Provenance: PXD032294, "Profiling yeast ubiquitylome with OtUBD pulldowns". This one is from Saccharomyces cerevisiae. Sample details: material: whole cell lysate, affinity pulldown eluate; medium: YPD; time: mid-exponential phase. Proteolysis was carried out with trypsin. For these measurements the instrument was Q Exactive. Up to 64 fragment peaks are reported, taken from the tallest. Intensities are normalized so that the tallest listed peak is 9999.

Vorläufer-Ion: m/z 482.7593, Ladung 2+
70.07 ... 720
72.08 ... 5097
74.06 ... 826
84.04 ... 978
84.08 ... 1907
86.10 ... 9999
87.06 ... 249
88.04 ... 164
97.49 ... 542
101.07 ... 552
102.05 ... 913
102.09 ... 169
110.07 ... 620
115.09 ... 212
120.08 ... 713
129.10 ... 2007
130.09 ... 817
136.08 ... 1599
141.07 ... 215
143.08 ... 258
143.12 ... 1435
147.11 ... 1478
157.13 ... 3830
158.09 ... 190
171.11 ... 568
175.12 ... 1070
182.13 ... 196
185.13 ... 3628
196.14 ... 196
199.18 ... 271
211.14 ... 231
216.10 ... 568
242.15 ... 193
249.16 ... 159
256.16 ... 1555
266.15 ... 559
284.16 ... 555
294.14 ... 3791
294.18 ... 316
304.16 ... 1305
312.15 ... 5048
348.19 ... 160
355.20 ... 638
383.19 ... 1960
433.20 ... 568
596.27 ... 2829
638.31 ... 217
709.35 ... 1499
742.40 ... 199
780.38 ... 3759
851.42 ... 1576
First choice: LAALYEER
Reliability: very strong
Alternative assignments: -
Molecular formula: C43H69N11O14; Theoretical neutral mass: 963.5025 Da; Bond coverage: 7 of 7; Protein's organism: Saccharomyces cerevisiae; Stretches of unproven order: none
Peaks accounted for:
immonium E-H2O	84.04
immonium L/I	86.10
immonium E	102.05
internal-AA-CO	115.09
immonium Y	136.08
internal-AA	143.08
a2	157.13
y1-NH3	158.09
y1	175.12
b2	185.13
b3	256.16
y2	304.16
internal-ALY	348.19
y3	433.20
y4	596.27
y5	709.35
y6	780.38
y7	851.42